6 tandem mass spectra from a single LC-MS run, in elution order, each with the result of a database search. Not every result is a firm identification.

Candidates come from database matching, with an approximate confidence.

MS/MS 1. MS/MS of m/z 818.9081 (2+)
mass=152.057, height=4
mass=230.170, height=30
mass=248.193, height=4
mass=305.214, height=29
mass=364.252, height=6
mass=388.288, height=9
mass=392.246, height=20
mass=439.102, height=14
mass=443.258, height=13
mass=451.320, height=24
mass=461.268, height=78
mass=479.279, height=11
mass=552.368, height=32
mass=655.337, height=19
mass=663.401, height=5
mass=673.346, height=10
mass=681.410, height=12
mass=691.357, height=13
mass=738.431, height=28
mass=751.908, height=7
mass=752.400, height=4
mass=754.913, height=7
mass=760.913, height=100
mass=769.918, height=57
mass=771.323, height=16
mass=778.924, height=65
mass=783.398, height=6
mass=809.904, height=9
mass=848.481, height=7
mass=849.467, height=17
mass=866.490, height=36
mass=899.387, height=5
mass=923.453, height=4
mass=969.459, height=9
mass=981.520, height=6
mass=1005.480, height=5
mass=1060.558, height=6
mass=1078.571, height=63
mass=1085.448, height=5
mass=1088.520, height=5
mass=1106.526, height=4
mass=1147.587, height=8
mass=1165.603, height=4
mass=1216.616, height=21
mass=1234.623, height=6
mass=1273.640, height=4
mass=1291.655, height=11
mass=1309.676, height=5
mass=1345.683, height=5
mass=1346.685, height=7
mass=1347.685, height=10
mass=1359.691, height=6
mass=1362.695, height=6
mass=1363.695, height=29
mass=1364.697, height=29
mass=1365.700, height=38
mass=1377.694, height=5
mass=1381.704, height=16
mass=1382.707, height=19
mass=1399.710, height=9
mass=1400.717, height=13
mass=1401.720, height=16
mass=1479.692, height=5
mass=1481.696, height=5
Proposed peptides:
1. [+304.2071]-SS[+79.9663]PDQGETK[+304.2071]	near certain, 99%
Calculated monoisotopic mass: 1635.8002 Da
Assignments:
mass=152.057, height=4 ?
mass=230.170, height=30 ?
mass=248.193, height=4 ?
mass=305.214, height=29 whole tag
mass=364.252, height=6 a1+
mass=388.288, height=9 ?
mass=392.246, height=20 b1+
mass=439.102, height=14 ?
mass=443.258, height=13 ?
mass=451.320, height=24 y1+
mass=461.268, height=78 b2-H3PO4+
mass=479.279, height=11 ?
mass=552.368, height=32 y2+
mass=655.337, height=19 ?
mass=663.401, height=5 y3-H2O+
mass=673.346, height=10 b4-H3PO4+
mass=681.410, height=12 y3+
mass=691.357, height=13 ?
mass=738.431, height=28 y4+
mass=751.908, height=7 ?
mass=752.400, height=4 ?
mass=754.913, height=7 ?
mass=760.913, height=100 ?
mass=769.918, height=57 prec-H3PO4++
mass=771.323, height=16 b4+
mass=778.924, height=65 ?
mass=783.398, height=6 ?
mass=809.904, height=9 prec-H2O++
mass=848.481, height=7 y5-H2O+
mass=849.467, height=17 y5-NH3+
mass=866.490, height=36 y5+
mass=899.387, height=5 b5+
mass=923.453, height=4 ?
mass=969.459, height=9 ?
mass=981.520, height=6 y6+
mass=1005.480, height=5 ?
mass=1060.558, height=6 y7-H2O+
mass=1078.571, height=63 y7+
mass=1085.448, height=5 b7+
mass=1088.520, height=5 b8-H3PO4+
mass=1106.526, height=4 ?
mass=1147.587, height=8 y8-H3PO4+
mass=1165.603, height=4 ?
mass=1216.616, height=21 ?
mass=1234.623, height=6 ?
mass=1273.640, height=4 ?
mass=1291.655, height=11 ?
mass=1309.676, height=5 ?
mass=1345.683, height=5 ?
mass=1346.685, height=7 ?
mass=1347.685, height=10 ?
mass=1359.691, height=6 ?
mass=1362.695, height=6 ?
mass=1363.695, height=29 ?
mass=1364.697, height=29 ?
mass=1365.700, height=38 ?
mass=1377.694, height=5 ?
mass=1381.704, height=16 ?
mass=1382.707, height=19 ?
mass=1399.710, height=9 ?
mass=1400.717, height=13 ?
mass=1401.720, height=16 ?
mass=1479.692, height=5 ?
mass=1481.696, height=5 ?

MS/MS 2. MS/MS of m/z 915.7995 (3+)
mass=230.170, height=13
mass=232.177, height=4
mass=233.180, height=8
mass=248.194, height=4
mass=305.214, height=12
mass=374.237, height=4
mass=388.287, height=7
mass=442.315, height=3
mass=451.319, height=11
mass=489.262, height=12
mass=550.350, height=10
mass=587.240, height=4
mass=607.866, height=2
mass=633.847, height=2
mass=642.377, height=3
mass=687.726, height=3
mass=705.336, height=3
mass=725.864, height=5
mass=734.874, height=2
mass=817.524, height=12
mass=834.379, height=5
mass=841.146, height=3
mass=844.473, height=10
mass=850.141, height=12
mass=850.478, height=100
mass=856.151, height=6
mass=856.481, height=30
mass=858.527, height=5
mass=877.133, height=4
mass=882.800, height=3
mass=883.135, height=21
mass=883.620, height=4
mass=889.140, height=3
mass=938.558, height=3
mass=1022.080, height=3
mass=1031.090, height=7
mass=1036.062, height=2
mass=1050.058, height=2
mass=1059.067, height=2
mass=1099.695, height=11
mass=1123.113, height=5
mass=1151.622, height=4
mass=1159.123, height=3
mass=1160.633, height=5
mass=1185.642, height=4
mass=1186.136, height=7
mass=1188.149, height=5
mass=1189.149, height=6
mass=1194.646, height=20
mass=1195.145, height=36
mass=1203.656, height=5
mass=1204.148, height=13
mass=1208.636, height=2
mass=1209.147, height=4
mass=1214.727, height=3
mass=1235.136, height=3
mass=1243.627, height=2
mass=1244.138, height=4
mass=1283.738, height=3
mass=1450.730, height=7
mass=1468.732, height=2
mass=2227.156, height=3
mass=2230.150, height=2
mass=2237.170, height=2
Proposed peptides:
1. [+304.2071]-S[+79.9663]DSEEK[+304.2071]S[+79.9663]DSEK[+304.2071]K[+304.2071]	near certain, 99%
Calculated monoisotopic mass: 2744.3665 Da
Assignments:
mass=230.170, height=13 ?
mass=232.177, height=4 ?
mass=233.180, height=8 ?
mass=248.194, height=4 ?
mass=305.214, height=12 whole tag
mass=374.237, height=4 ?
mass=388.287, height=7 ?
mass=442.315, height=3 y2++
mass=451.319, height=11 y1+
mass=489.262, height=12 b2-H3PO4+
mass=550.350, height=10 y4++
mass=587.240, height=4 b2+
mass=607.866, height=2 y5++
mass=633.847, height=2 b6-H3PO4++
mass=642.377, height=3 y6-H3PO4++
mass=687.726, height=3 ?
mass=705.336, height=3 b4-H3PO4+
mass=725.864, height=5 ?
mass=734.874, height=2 ?
mass=817.524, height=12 ?
mass=834.379, height=5 b5-H3PO4+
mass=841.146, height=3 ?
mass=844.473, height=10 ?
mass=850.141, height=12 ?
mass=850.478, height=100 ?
mass=856.151, height=6 ?
mass=856.481, height=30 ?
mass=858.527, height=5 y7-H3PO4++
mass=877.133, height=4 ?
mass=882.800, height=3 ?
mass=883.135, height=21 prec-H3PO4+++
mass=883.620, height=4 y2+
mass=889.140, height=3 ?
mass=938.558, height=3 ?
mass=1022.080, height=3 ?
mass=1031.090, height=7 y10-H3PO4++
mass=1036.062, height=2 ?
mass=1050.058, height=2 ?
mass=1059.067, height=2 ?
mass=1099.695, height=11 y4+
mass=1123.113, height=5 ?
mass=1151.622, height=4 ?
mass=1159.123, height=3 ?
mass=1160.633, height=5 ?
mass=1185.642, height=4 ?
mass=1186.136, height=7 ?
mass=1188.149, height=5 ?
mass=1189.149, height=6 ?
mass=1194.646, height=20 ?
mass=1195.145, height=36 ?
mass=1203.656, height=5 ?
mass=1204.148, height=13 ?
mass=1208.636, height=2 ?
mass=1209.147, height=4 ?
mass=1214.727, height=3 y5+
mass=1235.136, height=3 ?
mass=1243.627, height=2 ?
mass=1244.138, height=4 ?
mass=1283.738, height=3 y6-H3PO4+
mass=1450.730, height=7 ?
mass=1468.732, height=2 ?
mass=2227.156, height=3 ?
mass=2230.150, height=2 ?
mass=2237.170, height=2 ?

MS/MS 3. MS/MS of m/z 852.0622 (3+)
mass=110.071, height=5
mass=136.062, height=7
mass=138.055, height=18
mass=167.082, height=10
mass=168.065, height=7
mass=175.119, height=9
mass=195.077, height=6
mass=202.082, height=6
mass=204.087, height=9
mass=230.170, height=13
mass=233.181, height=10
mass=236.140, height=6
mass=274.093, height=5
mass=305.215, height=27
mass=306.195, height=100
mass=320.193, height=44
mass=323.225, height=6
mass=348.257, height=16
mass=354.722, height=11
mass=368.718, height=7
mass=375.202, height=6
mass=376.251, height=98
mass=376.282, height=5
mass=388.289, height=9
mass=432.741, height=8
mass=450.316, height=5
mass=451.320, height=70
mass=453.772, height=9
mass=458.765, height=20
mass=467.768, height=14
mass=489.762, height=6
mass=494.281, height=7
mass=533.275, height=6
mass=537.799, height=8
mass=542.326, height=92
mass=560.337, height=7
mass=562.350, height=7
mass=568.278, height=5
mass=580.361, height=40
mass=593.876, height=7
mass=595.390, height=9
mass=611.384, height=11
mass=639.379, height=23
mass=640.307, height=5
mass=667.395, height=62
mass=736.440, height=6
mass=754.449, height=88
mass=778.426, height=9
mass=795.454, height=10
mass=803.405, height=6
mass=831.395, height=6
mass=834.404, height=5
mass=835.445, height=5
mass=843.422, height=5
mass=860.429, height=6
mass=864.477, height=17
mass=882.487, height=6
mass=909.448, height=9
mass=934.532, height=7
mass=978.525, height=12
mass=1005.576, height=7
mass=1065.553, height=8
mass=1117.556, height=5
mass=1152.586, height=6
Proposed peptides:
1. [+304.2071]-APS[+79.9663]PPPTASNSSNS[+79.9663]QSEK[+304.2071]	very likely, 90%
Calculated monoisotopic mass: 2553.1646 Da
Assignments:
mass=110.071, height=5 ?
mass=136.062, height=7 ?
mass=138.055, height=18 ?
mass=167.082, height=10 ?
mass=168.065, height=7 ?
mass=175.119, height=9 ?
mass=195.077, height=6 ?
mass=202.082, height=6 internal SN
mass=204.087, height=9 ?
mass=230.170, height=13 ?
mass=233.181, height=10 ?
mass=236.140, height=6 ?
mass=274.093, height=5 ?
mass=305.215, height=27 whole tag
mass=306.195, height=100 ?
mass=320.193, height=44 ?
mass=323.225, height=6 ?
mass=348.257, height=16 a1+
mass=354.722, height=11 ?
mass=368.718, height=7 ?
mass=375.202, height=6 ?
mass=376.251, height=98 b1+
mass=376.282, height=5 ?
mass=388.289, height=9 ?
mass=432.741, height=8 y5-H3PO4++
mass=450.316, height=5 ?
mass=451.320, height=70 y1+
mass=453.772, height=9 ?
mass=458.765, height=20 ?
mass=467.768, height=14 ?
mass=489.762, height=6 y6-H3PO4++
mass=494.281, height=7 ?
mass=533.275, height=6 y7-H3PO4++
mass=537.799, height=8 ?
mass=542.326, height=92 b3-H3PO4+
mass=560.337, height=7 ?
mass=562.350, height=7 y2-H2O+
mass=568.278, height=5 ?
mass=580.361, height=40 y2+
mass=593.876, height=7 ?
mass=595.390, height=9 ?
mass=611.384, height=11 ?
mass=639.379, height=23 b4-H3PO4+
mass=640.307, height=5 b3+
mass=667.395, height=62 y3+
mass=736.440, height=6 ?
mass=754.449, height=88 ?
mass=778.426, height=9 y4-NH3+
mass=795.454, height=10 y4+
mass=803.405, height=6 ?
mass=831.395, height=6 ?
mass=834.404, height=5 b5+
mass=835.445, height=5 ?
mass=843.422, height=5 ?
mass=860.429, height=6 y14-H3PO4++
mass=864.477, height=17 y5-H3PO4+
mass=882.487, height=6 ?
mass=909.448, height=9 ?
mass=934.532, height=7 b7-H3PO4+
mass=978.525, height=12 y6-H3PO4+
mass=1005.576, height=7 b8-H3PO4+
mass=1065.553, height=8 y7-H3PO4+
mass=1117.556, height=5 ?
mass=1152.586, height=6 y8-H3PO4+

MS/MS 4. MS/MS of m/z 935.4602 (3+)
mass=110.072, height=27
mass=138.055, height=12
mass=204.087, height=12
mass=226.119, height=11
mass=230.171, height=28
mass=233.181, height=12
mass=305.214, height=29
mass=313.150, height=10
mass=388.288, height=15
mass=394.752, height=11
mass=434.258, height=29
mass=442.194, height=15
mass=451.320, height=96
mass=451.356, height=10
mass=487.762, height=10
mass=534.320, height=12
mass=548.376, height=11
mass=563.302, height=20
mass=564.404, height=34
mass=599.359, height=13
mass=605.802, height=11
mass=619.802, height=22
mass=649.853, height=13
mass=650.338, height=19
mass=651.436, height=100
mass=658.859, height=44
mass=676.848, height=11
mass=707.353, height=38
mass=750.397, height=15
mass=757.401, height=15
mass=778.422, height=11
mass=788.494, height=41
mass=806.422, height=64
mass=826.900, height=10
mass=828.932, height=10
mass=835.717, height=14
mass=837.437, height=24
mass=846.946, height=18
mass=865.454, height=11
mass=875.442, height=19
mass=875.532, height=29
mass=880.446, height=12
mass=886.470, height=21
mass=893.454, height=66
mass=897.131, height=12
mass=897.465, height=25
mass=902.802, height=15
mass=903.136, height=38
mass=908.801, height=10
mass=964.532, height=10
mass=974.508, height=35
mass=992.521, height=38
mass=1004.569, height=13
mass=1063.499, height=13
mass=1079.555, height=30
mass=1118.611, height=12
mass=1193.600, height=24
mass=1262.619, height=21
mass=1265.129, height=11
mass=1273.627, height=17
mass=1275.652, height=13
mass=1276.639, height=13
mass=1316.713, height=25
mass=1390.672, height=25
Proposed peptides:
1. [+304.2071]-EESGVSVSNS[+79.9663]QPTNESHSIK[+304.2071]	near certain, 98%
Calculated monoisotopic mass: 2803.3522 Da
Assignments:
mass=110.072, height=27 H immonium
mass=138.055, height=12 ?
mass=204.087, height=12 ?
mass=226.119, height=11 internal QP
mass=230.171, height=28 ?
mass=233.181, height=12 ?
mass=305.214, height=29 whole tag
mass=313.150, height=10 internal PTN
mass=388.288, height=15 ?
mass=394.752, height=11 y4++
mass=434.258, height=29 b1+
mass=442.194, height=15 internal PTNE
mass=451.320, height=96 y1+
mass=451.356, height=10 ?
mass=487.762, height=10 ?
mass=534.320, height=12 ?
mass=548.376, height=11 ?
mass=563.302, height=20 b2+
mass=564.404, height=34 y2+
mass=599.359, height=13 ?
mass=605.802, height=11 ?
mass=619.802, height=22 ?
mass=649.853, height=13 y9-H2O++
mass=650.338, height=19 b3+
mass=651.436, height=100 y3+
mass=658.859, height=44 y9++
mass=676.848, height=11 ?
mass=707.353, height=38 b4+
mass=750.397, height=15 ?
mass=757.401, height=15 y11-H3PO4++
mass=778.422, height=11 a5+
mass=788.494, height=41 y4+
mass=806.422, height=64 b5+
mass=826.900, height=10 ?
mass=828.932, height=10 ?
mass=835.717, height=14 ?
mass=837.437, height=24 ?
mass=846.946, height=18 ?
mass=865.454, height=11 a6+
mass=875.442, height=19 b6-H2O+
mass=875.532, height=29 y5+
mass=880.446, height=12 ?
mass=886.470, height=21 ?
mass=893.454, height=66 b6+
mass=897.131, height=12 ?
mass=897.465, height=25 ?
mass=902.802, height=15 prec-H3PO4+++
mass=903.136, height=38 prec-H3PO4+++ 13C
mass=908.801, height=10 ?
mass=964.532, height=10 a7+
mass=974.508, height=35 b7-H2O+
mass=992.521, height=38 b7+
mass=1004.569, height=13 y6+
mass=1063.499, height=13 ?
mass=1079.555, height=30 b8+
mass=1118.611, height=12 y7+
mass=1193.600, height=24 b9+
mass=1262.619, height=21 b10-H3PO4+
mass=1265.129, height=11 ?
mass=1273.627, height=17 ?
mass=1275.652, height=13 ?
mass=1276.639, height=13 ?
mass=1316.713, height=25 y9+
mass=1390.672, height=25 b11-H3PO4+

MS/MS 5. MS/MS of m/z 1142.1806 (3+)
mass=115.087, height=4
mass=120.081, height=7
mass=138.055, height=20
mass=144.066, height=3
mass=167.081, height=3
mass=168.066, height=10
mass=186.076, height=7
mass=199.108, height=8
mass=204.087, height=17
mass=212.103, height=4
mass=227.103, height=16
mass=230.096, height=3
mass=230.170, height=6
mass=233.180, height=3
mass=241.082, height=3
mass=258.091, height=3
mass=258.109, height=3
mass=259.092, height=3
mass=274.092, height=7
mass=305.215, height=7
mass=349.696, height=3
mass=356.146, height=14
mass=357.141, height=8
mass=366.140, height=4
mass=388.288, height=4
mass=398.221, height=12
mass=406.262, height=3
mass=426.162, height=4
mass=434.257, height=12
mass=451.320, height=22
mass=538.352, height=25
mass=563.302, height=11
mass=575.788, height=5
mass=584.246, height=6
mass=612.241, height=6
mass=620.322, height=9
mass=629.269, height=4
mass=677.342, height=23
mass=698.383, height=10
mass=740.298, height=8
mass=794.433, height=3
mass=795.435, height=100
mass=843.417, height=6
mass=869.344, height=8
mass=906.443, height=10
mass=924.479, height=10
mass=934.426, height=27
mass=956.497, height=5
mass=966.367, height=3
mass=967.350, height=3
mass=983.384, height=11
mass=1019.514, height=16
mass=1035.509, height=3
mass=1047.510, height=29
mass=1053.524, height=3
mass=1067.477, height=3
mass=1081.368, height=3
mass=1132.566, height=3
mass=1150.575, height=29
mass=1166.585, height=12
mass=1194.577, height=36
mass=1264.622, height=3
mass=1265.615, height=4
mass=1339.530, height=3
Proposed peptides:
1. [+304.2071]-EEGGPC[+57.0215]LFPGSDS[+79.9663]WQENPEEPC[+57.0215]SK[+304.2071]	toss-up, 45%
2. [+304.2071]-EEGGPC[+57.0215]LFPGS[+79.9663]DSWQENPEEPC[+57.0215]SK[+304.2071]	toss-up, 40%
The doubt is over which residue is modified.
Assignments for the first candidate:
mass=115.087, height=4 ?
mass=120.081, height=7 F immonium
mass=138.055, height=20 ?
mass=144.066, height=3 ?
mass=167.081, height=3 ?
mass=168.066, height=10 ?
mass=186.076, height=7 ?
mass=199.108, height=8 internal PE-CO
mass=204.087, height=17 ?
mass=212.103, height=4 internal NP
mass=227.103, height=16 internal PE
mass=230.096, height=3 internal PC[+57.0215]-CO
mass=230.170, height=6 ?
mass=233.180, height=3 ?
mass=241.082, height=3 internal EE-H2O
mass=258.091, height=3 internal PC[+57.0215]
mass=258.109, height=3 internal QE
mass=259.092, height=3 internal EE
mass=274.092, height=7 ?
mass=305.215, height=7 whole tag
mass=349.696, height=3 y3++
mass=356.146, height=14 internal PEE
mass=357.141, height=8 internal PGSD
mass=366.140, height=4 ?
mass=388.288, height=4 ?
mass=398.221, height=12 y4++
mass=406.262, height=3 a1+
mass=426.162, height=4 ?
mass=434.257, height=12 b1+
mass=451.320, height=22 y1+
mass=538.352, height=25 y2+
mass=563.302, height=11 b2+
mass=575.788, height=5 y7++
mass=584.246, height=6 ?
mass=612.241, height=6 ?
mass=620.322, height=9 b3+
mass=629.269, height=4 ?
mass=677.342, height=23 b4+
mass=698.383, height=10 y3+
mass=740.298, height=8 ?
mass=794.433, height=3 ?
mass=795.435, height=100 y4+
mass=843.417, height=6 ?
mass=869.344, height=8 ?
mass=906.443, height=10 ?
mass=924.479, height=10 y5+
mass=934.426, height=27 b6+
mass=956.497, height=5 ?
mass=966.367, height=3 ?
mass=967.350, height=3 ?
mass=983.384, height=11 ?
mass=1019.514, height=16 a7+
mass=1035.509, height=3 y6-H2O+
mass=1047.510, height=29 b7+
mass=1053.524, height=3 y6+
mass=1067.477, height=3 ?
mass=1081.368, height=3 ?
mass=1132.566, height=3 y7-H2O+
mass=1150.575, height=29 y7+
mass=1166.585, height=12 a8+
mass=1194.577, height=36 b8+
mass=1264.622, height=3 y8+
mass=1265.615, height=4 y8+ 13C
mass=1339.530, height=3 ?

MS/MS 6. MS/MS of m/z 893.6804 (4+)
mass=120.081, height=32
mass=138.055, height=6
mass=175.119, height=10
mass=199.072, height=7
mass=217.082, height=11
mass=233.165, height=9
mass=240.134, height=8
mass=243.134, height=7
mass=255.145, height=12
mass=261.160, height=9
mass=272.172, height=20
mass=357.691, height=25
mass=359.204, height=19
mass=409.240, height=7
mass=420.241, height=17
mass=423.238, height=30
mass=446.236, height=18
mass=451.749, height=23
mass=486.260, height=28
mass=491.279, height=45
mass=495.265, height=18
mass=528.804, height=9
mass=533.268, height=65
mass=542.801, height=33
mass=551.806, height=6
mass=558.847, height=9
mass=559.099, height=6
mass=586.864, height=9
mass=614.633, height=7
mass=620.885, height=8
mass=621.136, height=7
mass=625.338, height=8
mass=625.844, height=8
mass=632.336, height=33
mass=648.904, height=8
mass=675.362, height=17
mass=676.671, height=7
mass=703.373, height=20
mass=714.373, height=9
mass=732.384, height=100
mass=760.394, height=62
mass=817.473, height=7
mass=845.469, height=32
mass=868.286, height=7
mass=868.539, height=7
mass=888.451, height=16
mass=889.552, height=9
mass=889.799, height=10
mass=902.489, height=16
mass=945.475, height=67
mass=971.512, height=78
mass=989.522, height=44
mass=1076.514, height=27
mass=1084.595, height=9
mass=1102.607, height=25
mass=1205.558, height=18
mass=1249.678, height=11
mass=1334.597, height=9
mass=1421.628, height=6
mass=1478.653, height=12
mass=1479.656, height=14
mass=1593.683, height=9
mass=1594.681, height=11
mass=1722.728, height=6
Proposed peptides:
1. [+304.2071]-DAPSGIGSIFLSASELEDGSEEMGQGAVSSSPR	near certain, 99%
Calculated monoisotopic mass: 3570.6956 Da
Assignments:
mass=120.081, height=32 F immonium
mass=138.055, height=6 ?
mass=175.119, height=10 y1+
mass=199.072, height=7 internal SE-H2O
mass=217.082, height=11 internal SE
mass=233.165, height=9 internal IF-CO
mass=240.134, height=8 ?
mass=243.134, height=7 internal EL
mass=255.145, height=12 y2-NH3+
mass=261.160, height=9 internal IF
mass=272.172, height=20 y2+
mass=357.691, height=25 ?
mass=359.204, height=19 y3+
mass=409.240, height=7 ?
mass=420.241, height=17 b1+
mass=423.238, height=30 ?
mass=446.236, height=18 y4+
mass=451.749, height=23 ?
mass=486.260, height=28 ?
mass=491.279, height=45 b2+
mass=495.265, height=18 ?
mass=528.804, height=9 ?
mass=533.268, height=65 y5+
mass=542.801, height=33 ?
mass=551.806, height=6 ?
mass=558.847, height=9 ?
mass=559.099, height=6 ?
mass=586.864, height=9 ?
mass=614.633, height=7 ?
mass=620.885, height=8 ?
mass=621.136, height=7 ?
mass=625.338, height=8 ?
mass=625.844, height=8 ?
mass=632.336, height=33 y6+
mass=648.904, height=8 ?
mass=675.362, height=17 b4+
mass=676.671, height=7 ?
mass=703.373, height=20 y7+
mass=714.373, height=9 b5-H2O+
mass=732.384, height=100 b5+
mass=760.394, height=62 y8+
mass=817.473, height=7 a6+
mass=845.469, height=32 b6+
mass=868.286, height=7 ?
mass=868.539, height=7 ?
mass=888.451, height=16 y9+
mass=889.552, height=9 ?
mass=889.799, height=10 ?
mass=902.489, height=16 b7+
mass=945.475, height=67 y10+
mass=971.512, height=78 b8-H2O+
mass=989.522, height=44 b8+
mass=1076.514, height=27 y11+
mass=1084.595, height=9 b9-H2O+
mass=1102.607, height=25 b9+
mass=1205.558, height=18 y12+
mass=1249.678, height=11 b10+
mass=1334.597, height=9 y13+
mass=1421.628, height=6 y14+
mass=1478.653, height=12 y15+
mass=1479.656, height=14 y15+ 13C
mass=1593.683, height=9 y16+
mass=1594.681, height=11 y16+ 13C
mass=1722.728, height=6 y17+

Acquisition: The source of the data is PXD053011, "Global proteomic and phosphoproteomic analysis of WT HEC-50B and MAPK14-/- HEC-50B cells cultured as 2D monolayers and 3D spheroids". The biological source of the sample is Homo sapiens. CSK lysis, reduction/alkylation, LysC/trypsin digestion, TMTpro 16plex labelling, pooling, high pH reversed-phase fractionation, Fe-NTA phosphopeptide enrichment; nanoLC on Aurora C18, 100 min gradient, Orbitrap Exploris 480 turboTMTpro, HCD. Experimental condition: strain: HEC-50B; material: cells; time: 12 days culture; extract: phosphopeptides (Fe-NTA enrichment); mixed conditions: wild type and MAPK14 knockout, 2D monolayer and 3D spheroid; fraction: 1. For digestion, trypsin was used. Mass spectrometer Orbitrap Exploris 480, fragmentation HCD.